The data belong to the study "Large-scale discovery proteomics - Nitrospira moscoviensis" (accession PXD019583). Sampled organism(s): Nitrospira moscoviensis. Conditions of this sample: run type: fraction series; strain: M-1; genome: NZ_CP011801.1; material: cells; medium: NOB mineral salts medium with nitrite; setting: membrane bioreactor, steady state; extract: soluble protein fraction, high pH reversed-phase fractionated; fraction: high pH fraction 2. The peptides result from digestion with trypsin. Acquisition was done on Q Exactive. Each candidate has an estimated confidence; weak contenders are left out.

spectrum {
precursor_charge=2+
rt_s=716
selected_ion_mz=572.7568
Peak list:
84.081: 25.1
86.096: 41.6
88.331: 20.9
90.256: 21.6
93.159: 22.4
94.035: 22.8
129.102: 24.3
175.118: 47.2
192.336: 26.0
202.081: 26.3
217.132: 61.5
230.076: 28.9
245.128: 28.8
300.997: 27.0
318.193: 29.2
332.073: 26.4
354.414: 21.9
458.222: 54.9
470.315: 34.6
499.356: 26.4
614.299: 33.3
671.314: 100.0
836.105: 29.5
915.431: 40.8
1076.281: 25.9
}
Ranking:
1. NDPFGSSGHAR | 90%
Modified residues: none
Formula: C47H69N17O17
Precursor error: -5.8 ppm
Share of listed intensity explained: 39%
Protein's organism: Nitrospira moscoviensis
Precursor neutral mass: 1143.499 Da
Peak annotations: y1 = 175.118 | a2 = 202.081 | b2 = 230.076 | y9^2 = 458.222 | y6 = 614.299 | y7 = 671.314 | y9 = 915.431